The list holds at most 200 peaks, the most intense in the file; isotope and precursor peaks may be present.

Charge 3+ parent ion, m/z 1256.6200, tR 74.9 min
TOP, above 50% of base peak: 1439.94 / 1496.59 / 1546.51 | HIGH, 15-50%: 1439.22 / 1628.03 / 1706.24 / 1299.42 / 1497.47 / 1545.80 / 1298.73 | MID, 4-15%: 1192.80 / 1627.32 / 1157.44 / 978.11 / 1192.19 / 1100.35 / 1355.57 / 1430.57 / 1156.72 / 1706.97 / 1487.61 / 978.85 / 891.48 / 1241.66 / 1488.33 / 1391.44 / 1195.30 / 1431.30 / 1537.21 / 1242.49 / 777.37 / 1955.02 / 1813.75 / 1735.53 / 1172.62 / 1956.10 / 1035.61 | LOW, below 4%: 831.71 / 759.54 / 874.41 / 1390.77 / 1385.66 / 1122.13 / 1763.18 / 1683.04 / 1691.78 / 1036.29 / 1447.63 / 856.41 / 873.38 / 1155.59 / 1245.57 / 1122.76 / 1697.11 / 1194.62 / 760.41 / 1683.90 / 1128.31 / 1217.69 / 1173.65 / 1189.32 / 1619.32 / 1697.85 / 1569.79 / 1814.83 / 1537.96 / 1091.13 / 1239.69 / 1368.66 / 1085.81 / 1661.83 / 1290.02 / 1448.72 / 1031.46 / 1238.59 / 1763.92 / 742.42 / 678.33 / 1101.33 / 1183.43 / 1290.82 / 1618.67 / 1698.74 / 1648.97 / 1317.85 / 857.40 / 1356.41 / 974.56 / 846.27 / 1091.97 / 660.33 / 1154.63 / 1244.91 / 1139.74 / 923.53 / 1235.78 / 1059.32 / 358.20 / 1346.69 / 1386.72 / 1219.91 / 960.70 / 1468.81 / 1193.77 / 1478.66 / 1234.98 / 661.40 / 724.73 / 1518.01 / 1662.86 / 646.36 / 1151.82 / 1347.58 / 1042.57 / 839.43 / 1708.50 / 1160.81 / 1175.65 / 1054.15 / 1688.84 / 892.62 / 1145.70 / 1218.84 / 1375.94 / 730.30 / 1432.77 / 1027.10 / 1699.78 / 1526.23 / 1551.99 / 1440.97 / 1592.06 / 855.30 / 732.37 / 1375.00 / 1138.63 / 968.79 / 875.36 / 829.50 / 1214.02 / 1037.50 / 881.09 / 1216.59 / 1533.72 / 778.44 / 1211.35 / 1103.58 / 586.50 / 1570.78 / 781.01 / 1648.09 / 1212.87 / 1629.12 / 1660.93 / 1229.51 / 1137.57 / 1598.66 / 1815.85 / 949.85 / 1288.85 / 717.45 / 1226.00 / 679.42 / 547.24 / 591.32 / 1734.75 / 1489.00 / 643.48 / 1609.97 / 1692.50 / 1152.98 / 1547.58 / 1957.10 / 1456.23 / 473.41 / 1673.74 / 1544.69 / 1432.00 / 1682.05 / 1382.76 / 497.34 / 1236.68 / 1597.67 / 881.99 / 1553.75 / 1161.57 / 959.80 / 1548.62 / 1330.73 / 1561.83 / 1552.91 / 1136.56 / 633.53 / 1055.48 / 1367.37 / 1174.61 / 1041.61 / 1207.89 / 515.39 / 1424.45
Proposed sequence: GELSQYVNPAINVAIEDGHVTLTENEKEMIDNPK, probability 0.99
Modified residues: none; Molecular formula: C162H259N43O58S; Calculated monoisotopic mass: 3766.8360 Da; Precursor error: +0.6 ppm; Matched intensity: 42%; Bond coverage: 17 of 33; Source protein: Large ribosomal subunit protein uL6 (rplF, Q8A491); Residues: 31-64; Protein's organism: Bacteroides thetaiotaomicron; Observed mass: 3766.838 Da; Stretches of unproven order: G1-Q5, G18-V20, T21-L22, T23-E24, N25-D31, N32-K34
Annotation:
777.37 b7
778.44 b7 M+1
873.38 b8-H2O
874.41 b8-NH3
875.36 b8-NH3 M+1
891.48 b8
892.62 b8 M+1
978.11 y17^2
1035.61 y18^2
1100.35 y19^2
1155.59 b11-NH3
1156.72 y20^2
1172.62 b11
1173.65 b11 M+1
1192.19 y21^2
1217.69 y10
1218.84 y10 M+1
1241.66 y22^2
1298.73 y23^2
1355.57 y24^2
1368.66 b13-NH3
1385.66 b13
1386.72 b13 M+1
1390.77 y25^2
1430.57 y12-NH3 or y26-H2O^2
1439.22 y26^2
1447.63 y12
1448.72 y12 M+1
1487.61 y27-H2O^2 or y27-NH3^2
1496.59 y27^2
1545.80 y28^2
1569.79 b15
1570.78 b15 M+1
1627.32 y29^2
1661.83 y14
1662.86 y14 M+1
1706.24 b31^2
1813.75 b17
1814.83 b17 M+1
1955.02 y17
1956.10 y17 M+1

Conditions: Taxon: Bacteroides thetaiotaomicron. Cells harvested in mid-exponential phase; soluble proteome by sonication, then SDS-PAGE with 10 gel slices and trypsin digestion; nano-UPLC C18 reversed-phase on LTQ-Orbitrap. Conditions of this sample: strain: 3731. Cleavage enzyme: trypsin. Mass spectrometer: LTQ Orbitrap Classic. Fragmentation method: CID. MS2 resolution: low (0.5 m/z tolerance).